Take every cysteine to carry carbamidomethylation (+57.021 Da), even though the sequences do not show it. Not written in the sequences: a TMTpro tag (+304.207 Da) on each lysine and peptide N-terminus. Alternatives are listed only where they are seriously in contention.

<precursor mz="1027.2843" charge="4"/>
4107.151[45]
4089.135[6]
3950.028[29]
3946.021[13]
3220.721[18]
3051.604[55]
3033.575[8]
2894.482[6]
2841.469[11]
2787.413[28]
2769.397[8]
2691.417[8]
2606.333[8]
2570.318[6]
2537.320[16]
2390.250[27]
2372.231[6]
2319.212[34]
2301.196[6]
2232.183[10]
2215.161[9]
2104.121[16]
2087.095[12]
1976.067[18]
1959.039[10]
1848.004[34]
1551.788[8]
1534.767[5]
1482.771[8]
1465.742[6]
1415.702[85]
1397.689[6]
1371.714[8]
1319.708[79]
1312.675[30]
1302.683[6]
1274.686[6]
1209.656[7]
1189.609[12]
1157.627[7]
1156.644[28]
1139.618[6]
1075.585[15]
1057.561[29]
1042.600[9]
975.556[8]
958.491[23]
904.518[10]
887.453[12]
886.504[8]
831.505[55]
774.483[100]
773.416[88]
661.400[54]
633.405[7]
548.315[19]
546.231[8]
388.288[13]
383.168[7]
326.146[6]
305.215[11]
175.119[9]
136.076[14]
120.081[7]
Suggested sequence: GWLLGPNNYYSFASQQQKPEDSTIPSTELAR, secure, 99%
Monoisotopic mass: 4105.1042 Da; Error: +0.9 ppm; Explained intensity: 75%; Backbone bonds with an ion: 20 of 30; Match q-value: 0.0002; From protein: 26S proteasome non-ATPase regulatory subunit 8 (Psmd8, F1LMQ3); Residues: 310-340; Observed mass: 4105.108 Da; Order not fixed by the main ion series: G1-W2, P6-N7, P19-E20, D21-T23, P25-A30
Fragment annotation: immonium F 120.081 | immonium Y 136.076 | y1 175.119 | cleaved tag 305.215 | internal-PNN 326.146 | internal-GPNN 383.168 | b2 548.315 | a3 633.405 | b3 661.400 | y7 773.416 | b4 774.483 | b5 831.505 | y8 886.504 | b7 1042.600 | y10-NH3 1057.561 | b8-NH3 1139.618 | b8 1156.644 | y11 1189.609 | b9-NH3 1302.683 | y21++ 1312.675 | b9 1319.708 | y13-H2O 1397.689 | y13 1415.702 | b10-NH3 1465.742 | b10 1482.771 | b11-H2O 1551.788 | y14 1848.004 | y15-NH3 1959.039 | y15 1976.067 | y16-NH3 2087.095 | y16 2104.121 | y17-NH3 2215.161 | y17 2232.183 | y18-H2O 2301.196 | y18 2319.212 | y19-H2O 2372.231 | y19 2390.250 | y20 2537.320 | y21-H2O 2606.333 | b18 2691.417 | y22-H2O 2769.397 | y22 2787.413

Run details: The sample comes from Rattus norvegicus. Sample conditions: material: hippocampus; time: aged (70 weeks old at start); tmt mix: ethanol gavage and water gavage rats; fraction: 14. Proteolytic enzyme: trypsin. Measurements were performed with Q Exactive HF as the instrument.